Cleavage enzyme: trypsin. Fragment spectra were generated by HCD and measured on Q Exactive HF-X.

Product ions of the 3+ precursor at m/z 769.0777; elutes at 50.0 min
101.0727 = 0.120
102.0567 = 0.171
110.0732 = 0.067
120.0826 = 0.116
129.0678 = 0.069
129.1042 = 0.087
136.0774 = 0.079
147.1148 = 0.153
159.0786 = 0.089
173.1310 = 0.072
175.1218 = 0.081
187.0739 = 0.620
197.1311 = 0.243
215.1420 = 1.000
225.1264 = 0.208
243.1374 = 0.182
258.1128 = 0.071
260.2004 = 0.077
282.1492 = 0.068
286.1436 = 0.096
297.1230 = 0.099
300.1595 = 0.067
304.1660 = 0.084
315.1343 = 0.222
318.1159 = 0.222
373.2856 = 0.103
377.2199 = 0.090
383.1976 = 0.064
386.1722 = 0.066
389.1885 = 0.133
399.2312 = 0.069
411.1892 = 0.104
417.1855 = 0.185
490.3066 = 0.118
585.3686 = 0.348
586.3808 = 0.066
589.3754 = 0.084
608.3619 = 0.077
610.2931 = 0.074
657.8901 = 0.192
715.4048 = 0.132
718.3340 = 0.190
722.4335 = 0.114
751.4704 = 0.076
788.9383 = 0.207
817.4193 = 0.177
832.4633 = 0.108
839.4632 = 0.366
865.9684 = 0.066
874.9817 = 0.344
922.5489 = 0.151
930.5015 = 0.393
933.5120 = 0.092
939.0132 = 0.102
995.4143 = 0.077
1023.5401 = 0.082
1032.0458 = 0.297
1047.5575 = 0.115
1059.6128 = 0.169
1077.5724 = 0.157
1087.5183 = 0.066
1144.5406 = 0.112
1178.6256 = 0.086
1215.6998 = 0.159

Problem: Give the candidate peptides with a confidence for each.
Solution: EIGEQATFDVGVHSLHPDLIK
Posterior probability: 99%
Next best: none close

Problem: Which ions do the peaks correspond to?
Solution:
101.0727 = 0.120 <imm(Q)>
102.0567 = 0.171 <a1>
110.0732 = 0.067 <imm(H)>
120.0826 = 0.116 <imm(F)>
129.0678 = 0.069 <unknown>
129.1042 = 0.087 <y1-H2O>
136.0774 = 0.079 <unknown>
147.1148 = 0.153 <y1>
159.0786 = 0.089 <int. GE-CO>
173.1310 = 0.072 <unknown>
175.1218 = 0.081 <unknown>
187.0739 = 0.620 <int. GE>
197.1311 = 0.243 <unknown>
215.1420 = 1.000 <a2>
225.1264 = 0.208 <b2-H2O>
243.1374 = 0.182 <b2>
258.1128 = 0.071 <int. EQ>
260.2004 = 0.077 <y2>
282.1492 = 0.068 <b3-H2O>
286.1436 = 0.096 <unknown>
297.1230 = 0.099 <int. GEQ-H2O>
300.1595 = 0.067 <b3>
304.1660 = 0.084 <unknown>
315.1343 = 0.222 <int. GEQ>
318.1159 = 0.222 <unknown>
373.2856 = 0.103 <y3>
377.2199 = 0.090 <unknown>
383.1976 = 0.064 <unknown>
386.1722 = 0.066 <int. GEQA>
389.1885 = 0.133 <unknown>
399.2312 = 0.069 <unknown>
411.1892 = 0.104 <b4-H2O>
417.1855 = 0.185 <unknown>
490.3066 = 0.118 <unknown>
585.3686 = 0.348 <y5>
586.3808 = 0.066 <unknown>
589.3754 = 0.084 <unknown>
608.3619 = 0.077 <unknown>
610.2931 = 0.074 <b6-H2O>
657.8901 = 0.192 <y12 2+>
715.4048 = 0.132 <y13 2+>
718.3340 = 0.190 <unknown>
722.4335 = 0.114 <y6>
751.4704 = 0.076 <unknown>
788.9383 = 0.207 <y14 2+>
817.4193 = 0.177 <unknown>
832.4633 = 0.108 <unknown>
839.4632 = 0.366 <y15 2+>
865.9684 = 0.066 <unknown>
874.9817 = 0.344 <y16 2+>
922.5489 = 0.151 <y8>
930.5015 = 0.393 <y17-NH3 2+>
933.5120 = 0.092 <unknown>
939.0132 = 0.102 <y17 2+>
995.4143 = 0.077 <unknown>
1023.5401 = 0.082 <y19-NH3 2+>
1032.0458 = 0.297 <y19 2+>
1047.5575 = 0.115 <unknown>
1059.6128 = 0.169 <y9>
1077.5724 = 0.157 <unknown>
1087.5183 = 0.066 <unknown>
1144.5406 = 0.112 <unknown>
1178.6256 = 0.086 <unknown>
1215.6998 = 0.159 <y11>

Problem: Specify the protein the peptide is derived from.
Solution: Ribonuclease Y (rny, A0AAW8RCZ2, Carnobacterium divergens), residues 300 to 320 (not unique: other genes encoding it, 1).

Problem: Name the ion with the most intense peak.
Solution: The ion a2 gives the peak at m/z 215.1420; it corresponds to the first 2 residues (EI), charge 1+, minus CO.

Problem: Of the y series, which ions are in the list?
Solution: y1, y2, y3, y5, y6, y8, y9, y11, y12, y13, y14, y15, y16, y17 and y19.

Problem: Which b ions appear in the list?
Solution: b2 and b3.